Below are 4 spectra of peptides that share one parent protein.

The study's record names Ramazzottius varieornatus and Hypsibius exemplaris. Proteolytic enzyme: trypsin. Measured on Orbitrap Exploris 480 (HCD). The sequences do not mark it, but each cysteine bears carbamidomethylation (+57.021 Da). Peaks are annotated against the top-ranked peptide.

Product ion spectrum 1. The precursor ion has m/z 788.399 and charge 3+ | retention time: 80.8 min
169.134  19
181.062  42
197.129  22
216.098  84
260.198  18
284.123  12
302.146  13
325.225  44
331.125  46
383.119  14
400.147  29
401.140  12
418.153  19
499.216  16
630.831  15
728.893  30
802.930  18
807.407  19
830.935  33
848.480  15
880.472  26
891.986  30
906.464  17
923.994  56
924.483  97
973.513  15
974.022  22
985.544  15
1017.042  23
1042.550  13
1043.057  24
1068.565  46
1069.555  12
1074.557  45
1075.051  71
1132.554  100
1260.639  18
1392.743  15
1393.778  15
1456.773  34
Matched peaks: y2 260.20; y7 807.41; y8 906.46; y10 1132.55; y11 1260.64; y11^2 630.83; y13 1456.77; y13^2 728.89; y15^2 830.94; y16^2 880.47; y17^2 923.99; y18^2 973.51; y19^2 1017.04; y20^2 1074.56; b2 216.10; b3 331.13; b4 418.15; y10-CH4SO 1068.57; y17-CH4SO^2 891.99; y20-CH4SO^2 1042.55; b4-H2O 400.15; b5-H2O 499.22; internal-PV-CO 169.13; internal-PV 197.13; internal-PVK 325.23; y18^2 iso1 974.02; y20-CH4SO^2 iso1 1043.06; y20^2 iso1 1075.05
Leading candidate: SQDSVSVGFPVKPEVVGDM(ox)EIK
Confidence: almost certain, 99%

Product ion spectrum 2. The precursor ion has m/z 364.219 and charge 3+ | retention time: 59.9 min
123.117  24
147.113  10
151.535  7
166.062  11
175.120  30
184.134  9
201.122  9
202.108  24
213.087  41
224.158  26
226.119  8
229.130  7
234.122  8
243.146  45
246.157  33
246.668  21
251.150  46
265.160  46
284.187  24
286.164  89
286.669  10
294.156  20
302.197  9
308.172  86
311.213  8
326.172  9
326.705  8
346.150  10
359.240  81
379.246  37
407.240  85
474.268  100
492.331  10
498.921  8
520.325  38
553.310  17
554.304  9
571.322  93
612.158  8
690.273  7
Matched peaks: y1 175.12; y2 246.16; y3 359.24; y4 474.27; y5 571.32; y5^2 286.16; b2 251.15; b3 308.17; b4 407.24; b5 520.33; y2-NH3 229.13; y5-H2O 553.31; a4 379.25; a5 492.33; internal-PD 213.09; internal-HGV 294.16; internal-IPD 326.17
Leading candidate: LHGVIPDLAR
Confidence: almost certain, 99%

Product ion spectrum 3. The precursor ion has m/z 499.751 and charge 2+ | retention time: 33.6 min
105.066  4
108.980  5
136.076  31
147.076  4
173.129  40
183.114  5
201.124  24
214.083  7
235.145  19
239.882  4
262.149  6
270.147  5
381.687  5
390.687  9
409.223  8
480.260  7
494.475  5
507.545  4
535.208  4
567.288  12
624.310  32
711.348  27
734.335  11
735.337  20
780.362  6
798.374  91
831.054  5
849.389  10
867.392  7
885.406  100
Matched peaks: y2 262.15; y3 409.22; y4 480.26; y5 567.29; y6 624.31; y7 711.35; y8 798.37; y9 885.41; b2 201.12; y8-H2O 780.36; y8-H2O^2 390.69; y9-H2O 867.39; b2-H2O 183.11; b3-H2O 270.15; a2 173.13
Leading candidate: ISSSGSAFSR
Confidence: almost certain, 99%

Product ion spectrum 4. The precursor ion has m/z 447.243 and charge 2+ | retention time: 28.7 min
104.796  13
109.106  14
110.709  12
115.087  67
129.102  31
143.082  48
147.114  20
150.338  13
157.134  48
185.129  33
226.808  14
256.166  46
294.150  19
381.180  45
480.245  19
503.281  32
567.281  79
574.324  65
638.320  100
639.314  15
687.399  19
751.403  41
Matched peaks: y1 147.11; y2 294.15; y3 381.18; y4 480.25; y5 567.28; y6 638.32; y7 751.40; b2 143.08; b3 256.17; y1-H2O 129.10; y5-CH4SO 503.28; y6-CH4SO 574.32; a2 115.09; internal-AL-CO 157.13; internal-AL 185.13
Leading candidate: AALASVSM(ox)K
Confidence: almost certain, 99%

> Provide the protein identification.
TEP1-F (BV898_06922, A0A1W0WV32, Hypsibius exemplaris).

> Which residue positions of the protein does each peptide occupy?
AALASVSMK (369-377), ISSSGSAFSR (423-432), SQDSVSVGFPVKPEVVGDMEIK (869-890), LHGVIPDLAR (1386-1395).

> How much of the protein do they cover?
3% of the sequence (51 out of 1461 residues).